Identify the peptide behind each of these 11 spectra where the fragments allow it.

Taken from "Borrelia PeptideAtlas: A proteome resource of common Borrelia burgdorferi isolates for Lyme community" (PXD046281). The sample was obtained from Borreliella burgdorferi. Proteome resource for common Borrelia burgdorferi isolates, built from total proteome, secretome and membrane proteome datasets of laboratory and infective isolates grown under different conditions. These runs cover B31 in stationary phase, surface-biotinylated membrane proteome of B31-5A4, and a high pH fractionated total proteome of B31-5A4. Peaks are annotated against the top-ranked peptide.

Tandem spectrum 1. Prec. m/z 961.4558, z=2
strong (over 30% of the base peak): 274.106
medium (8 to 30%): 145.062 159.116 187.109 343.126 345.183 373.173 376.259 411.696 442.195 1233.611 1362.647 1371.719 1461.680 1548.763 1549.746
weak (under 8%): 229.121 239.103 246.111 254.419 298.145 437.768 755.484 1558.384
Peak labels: none
Top candidate: not identified

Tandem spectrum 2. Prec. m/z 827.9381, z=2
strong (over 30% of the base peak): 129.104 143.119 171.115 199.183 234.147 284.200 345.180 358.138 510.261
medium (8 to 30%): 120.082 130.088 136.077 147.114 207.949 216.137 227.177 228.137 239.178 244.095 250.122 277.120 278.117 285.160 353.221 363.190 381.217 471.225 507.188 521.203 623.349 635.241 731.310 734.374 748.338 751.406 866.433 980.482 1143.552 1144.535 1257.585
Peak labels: Imm-F = 120.08 | y(1)-H2O = 129.10 | y(1)-NH3 = 130.09 | a(1) = 143.12 | y(1) = 147.11 | b(1) = 171.12 | y(2)-H2O = 216.14 | internal-LN = 228.14 | y(2) = 234.15 | b(2) = 284.20 | y(3) = 381.22 | y(12)-NH3(2+) = 734.37 | y(8)-NH3 = 980.48
Top candidate: (ac)-KLNLM(ox)DEKFPFSK [98%]
Monoisotopic mass: 1653.8436 Da
Intensity explained: 45%

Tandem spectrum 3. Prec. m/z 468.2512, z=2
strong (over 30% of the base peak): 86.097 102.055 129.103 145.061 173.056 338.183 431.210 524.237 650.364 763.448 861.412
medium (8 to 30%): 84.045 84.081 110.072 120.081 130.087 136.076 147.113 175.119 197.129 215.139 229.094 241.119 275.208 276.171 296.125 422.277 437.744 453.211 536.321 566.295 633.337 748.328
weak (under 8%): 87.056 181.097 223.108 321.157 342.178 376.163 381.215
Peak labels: none
Top candidate: no reliable match

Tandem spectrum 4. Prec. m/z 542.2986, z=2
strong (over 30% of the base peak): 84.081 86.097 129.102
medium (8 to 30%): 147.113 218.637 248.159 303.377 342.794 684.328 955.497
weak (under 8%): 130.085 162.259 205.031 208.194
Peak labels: none
Top candidate: no peptide assigned

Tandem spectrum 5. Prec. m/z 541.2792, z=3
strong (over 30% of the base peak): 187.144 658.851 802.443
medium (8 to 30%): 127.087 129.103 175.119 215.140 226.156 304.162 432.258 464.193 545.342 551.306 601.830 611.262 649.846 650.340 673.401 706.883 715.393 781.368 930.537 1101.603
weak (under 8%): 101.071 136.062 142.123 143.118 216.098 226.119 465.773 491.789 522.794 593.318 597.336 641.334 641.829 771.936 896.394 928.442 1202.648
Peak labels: y(1) = 175.12 | a(2) = 187.14 | b(2) = 215.14 | y(2) = 304.16 | y(3) = 464.19 | b(5) = 597.34 | y(4) = 611.26 | y(6) = 781.37 | y(7) = 896.39
Top candidate: TLRPEKDGLFC(cam)ER via the M+1 peak [99%]
Monoisotopic mass: 1619.8090 Da
Intensity explained: 35%

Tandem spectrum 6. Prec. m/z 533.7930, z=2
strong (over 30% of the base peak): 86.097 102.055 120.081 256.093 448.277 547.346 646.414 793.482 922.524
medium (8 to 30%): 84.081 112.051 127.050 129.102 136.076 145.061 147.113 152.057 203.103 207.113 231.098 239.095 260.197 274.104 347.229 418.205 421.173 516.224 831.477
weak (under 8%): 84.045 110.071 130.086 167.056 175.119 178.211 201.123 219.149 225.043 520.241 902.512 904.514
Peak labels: Imm-E-H2O = 84.05 | Imm-K-NH3 = 84.08 | Imm-L/I = 86.10 | Imm-E = 102.06 | Imm-F = 120.08 | y(1)-H2O = 129.10 | y(1)-NH3 = 130.09 | y(1) = 147.11 | internal-VT = 201.12 | y(2) = 260.20 | y(3) = 347.23 | y(4) = 448.28 | y(5) = 547.35 | y(6) = 646.41 | y(7) = 793.48 | y(8)-H2O = 904.51 | y(8) = 922.52
Top candidate: (ac)-TEFVVTSLK via the M+1 peak [90%]
Monoisotopic mass: 1064.5754 Da
Intensity explained: 59%

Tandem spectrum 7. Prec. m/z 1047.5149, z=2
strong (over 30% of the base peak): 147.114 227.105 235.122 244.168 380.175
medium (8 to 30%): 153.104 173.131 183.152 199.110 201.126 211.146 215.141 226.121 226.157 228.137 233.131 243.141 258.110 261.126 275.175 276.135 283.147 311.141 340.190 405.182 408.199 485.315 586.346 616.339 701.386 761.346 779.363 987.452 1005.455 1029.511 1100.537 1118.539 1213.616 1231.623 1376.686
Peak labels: none
Top candidate: unassigned

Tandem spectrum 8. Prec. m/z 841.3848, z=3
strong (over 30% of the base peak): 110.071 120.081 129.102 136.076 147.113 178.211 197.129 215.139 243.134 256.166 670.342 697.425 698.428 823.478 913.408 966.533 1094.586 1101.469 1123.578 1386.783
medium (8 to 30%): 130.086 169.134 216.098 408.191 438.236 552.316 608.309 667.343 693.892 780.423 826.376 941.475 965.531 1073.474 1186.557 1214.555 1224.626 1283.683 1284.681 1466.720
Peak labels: none
Top candidate: none found

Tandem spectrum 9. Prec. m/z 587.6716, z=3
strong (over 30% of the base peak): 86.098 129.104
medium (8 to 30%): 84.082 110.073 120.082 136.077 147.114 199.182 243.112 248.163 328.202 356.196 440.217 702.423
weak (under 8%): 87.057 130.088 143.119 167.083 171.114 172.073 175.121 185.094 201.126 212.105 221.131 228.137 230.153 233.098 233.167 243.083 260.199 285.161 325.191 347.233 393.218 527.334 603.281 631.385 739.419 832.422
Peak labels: none
Top candidate: no confident match

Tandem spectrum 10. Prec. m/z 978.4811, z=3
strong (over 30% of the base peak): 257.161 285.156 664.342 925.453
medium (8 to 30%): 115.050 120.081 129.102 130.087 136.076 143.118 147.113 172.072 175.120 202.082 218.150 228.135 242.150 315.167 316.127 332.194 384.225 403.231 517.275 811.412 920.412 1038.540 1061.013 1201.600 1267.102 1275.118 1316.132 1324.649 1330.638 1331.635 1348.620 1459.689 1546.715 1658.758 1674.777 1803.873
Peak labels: none
Top candidate: not identified

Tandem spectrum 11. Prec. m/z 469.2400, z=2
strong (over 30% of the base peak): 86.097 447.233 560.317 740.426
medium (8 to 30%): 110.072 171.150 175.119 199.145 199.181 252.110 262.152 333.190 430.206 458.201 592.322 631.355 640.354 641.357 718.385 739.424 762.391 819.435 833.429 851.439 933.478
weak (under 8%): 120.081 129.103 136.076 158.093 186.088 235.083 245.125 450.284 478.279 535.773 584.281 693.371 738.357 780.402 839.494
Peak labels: none
Top candidate: unidentified